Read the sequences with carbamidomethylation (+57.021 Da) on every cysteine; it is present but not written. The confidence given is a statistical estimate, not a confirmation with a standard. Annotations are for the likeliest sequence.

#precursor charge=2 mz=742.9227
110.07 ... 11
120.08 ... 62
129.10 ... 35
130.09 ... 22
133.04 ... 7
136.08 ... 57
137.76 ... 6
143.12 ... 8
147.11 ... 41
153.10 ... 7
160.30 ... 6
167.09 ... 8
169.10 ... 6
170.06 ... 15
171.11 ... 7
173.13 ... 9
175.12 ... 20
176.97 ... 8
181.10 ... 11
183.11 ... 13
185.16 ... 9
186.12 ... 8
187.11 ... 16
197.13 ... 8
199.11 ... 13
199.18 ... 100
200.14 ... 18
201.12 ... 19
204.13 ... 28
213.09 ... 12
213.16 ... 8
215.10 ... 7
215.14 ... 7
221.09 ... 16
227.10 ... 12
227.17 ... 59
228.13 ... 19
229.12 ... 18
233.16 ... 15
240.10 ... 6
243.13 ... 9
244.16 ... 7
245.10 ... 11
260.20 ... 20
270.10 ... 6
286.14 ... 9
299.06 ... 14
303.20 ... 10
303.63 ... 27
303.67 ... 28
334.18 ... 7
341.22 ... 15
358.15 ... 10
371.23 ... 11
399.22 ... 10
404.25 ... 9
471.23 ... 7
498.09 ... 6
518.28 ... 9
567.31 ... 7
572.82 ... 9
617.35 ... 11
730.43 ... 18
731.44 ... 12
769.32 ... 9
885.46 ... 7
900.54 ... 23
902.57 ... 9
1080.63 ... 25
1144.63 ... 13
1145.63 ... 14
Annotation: y1+ +K = 147.11; y2+ +L = 260.20; y4+ +EE = 518.28; y5+ +V = 617.35; y6+ +L = 730.43; y8+ +GL = 900.54; y10+ +PM(+15.99) = 1144.63; y10++ = 572.82; b2+ +II = 227.17; b3+ +N = 341.22; y1-H2O+ = 129.10; y1-NH3+ = 130.09; y3-H2O+ = 371.23; y10-CH4SO+ = 1080.63; a2+ = 199.18; y10+ M+1 = 1145.63
Best hit: IINPM(+15.99)GLLVEELK (confidence 0.99)
Precursor error: -0.8 ppm
Share of listed intensity explained: 37%
Backbone bonds with an ion: 8 of 12
Organism: Homo sapiens
Residues whose order the peaks leave open: P4-M5, G6-L7

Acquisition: Species in the dataset: Caenorhabditis elegans and Homo sapiens. Digestion: trypsin. Instrument: Q Exactive HF; fragmentation: HCD.